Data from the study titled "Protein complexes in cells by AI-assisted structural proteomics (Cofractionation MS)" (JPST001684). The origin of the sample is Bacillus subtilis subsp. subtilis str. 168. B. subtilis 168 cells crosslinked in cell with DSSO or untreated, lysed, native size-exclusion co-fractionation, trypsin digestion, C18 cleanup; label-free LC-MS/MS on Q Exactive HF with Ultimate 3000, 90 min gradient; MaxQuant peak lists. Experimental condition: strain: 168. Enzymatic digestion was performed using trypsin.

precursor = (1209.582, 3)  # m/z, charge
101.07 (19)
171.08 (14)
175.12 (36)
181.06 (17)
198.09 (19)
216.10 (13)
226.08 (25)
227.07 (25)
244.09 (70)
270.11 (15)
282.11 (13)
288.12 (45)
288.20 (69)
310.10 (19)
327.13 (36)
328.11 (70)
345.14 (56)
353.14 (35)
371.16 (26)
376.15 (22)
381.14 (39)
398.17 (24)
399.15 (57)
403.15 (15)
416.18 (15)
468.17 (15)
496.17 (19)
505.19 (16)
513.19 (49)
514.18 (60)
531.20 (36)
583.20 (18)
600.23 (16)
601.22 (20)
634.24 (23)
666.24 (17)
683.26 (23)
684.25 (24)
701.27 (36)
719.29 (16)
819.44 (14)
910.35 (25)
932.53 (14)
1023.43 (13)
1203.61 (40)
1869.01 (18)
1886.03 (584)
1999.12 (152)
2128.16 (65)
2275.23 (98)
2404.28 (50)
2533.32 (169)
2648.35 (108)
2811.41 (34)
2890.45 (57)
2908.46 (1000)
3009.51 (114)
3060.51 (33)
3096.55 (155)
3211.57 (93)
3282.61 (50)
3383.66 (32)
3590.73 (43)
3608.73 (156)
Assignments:
y1: 175.12
y2: 288.20
y7: 819.44
y8: 932.53
y16: 1886.03
y17: 1999.12
y18: 2128.16
y19: 2275.23
y20: 2404.28
y21: 2533.32
y22: 2648.35
y23: 2811.41
y24: 2908.46
y25: 3009.51
y26: 3096.55
y27: 3211.57
y28: 3282.61
y29: 3383.66
b2: 244.09
b3: 345.14
b4: 416.18
b5: 531.20
b7: 719.29
y16-NH3: 1869.01
y24-H2O: 2890.45
b2-H2O: 226.08
b2-NH3: 227.07
b3-H2O: 327.13
b3-NH3: 328.11
b4-H2O: 398.17
b4-NH3: 399.15
b5-H2O: 513.19
b5-NH3: 514.18
b6-H2O: 600.23
b6-NH3: 601.22
b7-H2O: 701.27
a1: 101.07
a2: 216.10
int. DTA-H2O: 270.11
int. DTA: 288.12
int. PYD: 376.15
int. DTAD: 403.15
int. PYDE: 505.19
int. PYDEE: 634.24
Best candidate: QDTADSTPYDEEFEIPYRPNLNVISALMEIR (very strong)
Molecular formula: C159H244N40O55S
Matched intensity: 86%
Bonds covered: 18 of 30
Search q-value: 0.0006
Taxon: Bacillus subtilis
Precursor neutral mass: 3625.724 Da